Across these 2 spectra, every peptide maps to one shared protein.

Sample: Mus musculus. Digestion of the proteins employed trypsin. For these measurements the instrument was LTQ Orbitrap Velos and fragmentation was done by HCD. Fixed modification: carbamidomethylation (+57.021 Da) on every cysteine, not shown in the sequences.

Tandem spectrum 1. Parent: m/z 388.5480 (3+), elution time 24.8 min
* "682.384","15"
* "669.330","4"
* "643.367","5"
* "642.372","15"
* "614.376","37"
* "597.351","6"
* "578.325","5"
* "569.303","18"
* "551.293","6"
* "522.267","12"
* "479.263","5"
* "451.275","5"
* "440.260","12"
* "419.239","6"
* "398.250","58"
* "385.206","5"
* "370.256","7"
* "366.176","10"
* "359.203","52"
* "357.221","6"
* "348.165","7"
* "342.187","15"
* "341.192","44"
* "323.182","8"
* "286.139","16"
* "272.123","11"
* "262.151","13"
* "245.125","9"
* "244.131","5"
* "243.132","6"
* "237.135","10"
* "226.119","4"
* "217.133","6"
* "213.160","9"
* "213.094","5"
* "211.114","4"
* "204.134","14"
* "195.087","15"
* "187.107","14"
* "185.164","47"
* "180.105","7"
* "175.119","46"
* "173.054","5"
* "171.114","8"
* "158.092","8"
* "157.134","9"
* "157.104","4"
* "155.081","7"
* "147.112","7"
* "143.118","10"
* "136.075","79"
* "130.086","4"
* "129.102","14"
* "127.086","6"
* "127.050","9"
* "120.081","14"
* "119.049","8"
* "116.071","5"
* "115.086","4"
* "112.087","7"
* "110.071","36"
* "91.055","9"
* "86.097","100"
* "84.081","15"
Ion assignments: 86.097 Imm-L/I | 112.087 Imm-R-NH3 | 120.081 Imm-F | 127.086 GP-CO internal | 136.075 Imm-Y | 143.118 LG-CO internal | 155.081 GP internal | 158.092 y1-NH3+ | 171.114 LG internal | 175.119 y1+ | 180.105 y3++ | 245.125 y2-NH3+ | 262.151 y2+ | 341.192 y3-H2O+ | 359.203 y3+ | 370.256 a4+ | 398.250 b4+ | 522.267 y4+ | 614.376 a6+ | 642.372 b6+ | 669.330 y5+
Top hit: RALGPFYPSR
Posterior probability: 99%

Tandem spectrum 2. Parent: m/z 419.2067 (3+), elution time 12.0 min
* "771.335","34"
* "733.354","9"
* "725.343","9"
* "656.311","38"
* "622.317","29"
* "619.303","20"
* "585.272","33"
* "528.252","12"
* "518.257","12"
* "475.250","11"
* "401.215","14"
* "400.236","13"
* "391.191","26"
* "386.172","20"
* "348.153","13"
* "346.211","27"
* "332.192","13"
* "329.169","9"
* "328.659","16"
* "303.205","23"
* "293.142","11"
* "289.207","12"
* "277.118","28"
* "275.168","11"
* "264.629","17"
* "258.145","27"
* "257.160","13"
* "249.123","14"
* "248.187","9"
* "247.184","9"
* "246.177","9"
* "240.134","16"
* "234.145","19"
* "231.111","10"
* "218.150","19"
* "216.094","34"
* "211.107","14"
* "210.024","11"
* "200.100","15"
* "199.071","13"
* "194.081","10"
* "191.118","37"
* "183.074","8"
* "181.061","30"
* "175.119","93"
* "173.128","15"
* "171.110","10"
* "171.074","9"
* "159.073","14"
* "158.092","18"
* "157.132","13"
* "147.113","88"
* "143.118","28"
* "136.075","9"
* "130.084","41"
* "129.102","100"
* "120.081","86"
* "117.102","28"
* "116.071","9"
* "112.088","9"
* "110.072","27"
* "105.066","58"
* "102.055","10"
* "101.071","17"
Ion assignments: 101.071 Imm-Q | 102.055 Imm-E | 110.072 Imm-H | 112.088 Imm-R-NH3 | 158.092 y1-NH3+ | 175.119 y1+ | 211.107 b2-NH3+ | 240.134 SGL-H2O internal | 258.145 SGL internal | 264.629 y4++ | 293.142 y5++ | 328.659 y6++ | 386.172 y7++ | 391.191 y3+ | 528.252 y4+ | 585.272 y5+ | 656.311 y6+ | 771.335 y7+
Top hit: VQSGLDAGHSER
Posterior probability: 99%

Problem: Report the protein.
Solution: Alpha-crystallin A chain (Cryaa, P24622).

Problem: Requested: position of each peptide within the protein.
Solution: RALGPFYPSR (12-21), VQSGLDAGHSER (169-180).

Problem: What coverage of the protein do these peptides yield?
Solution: The protein has 196 residues and they cover 22 of them (11%).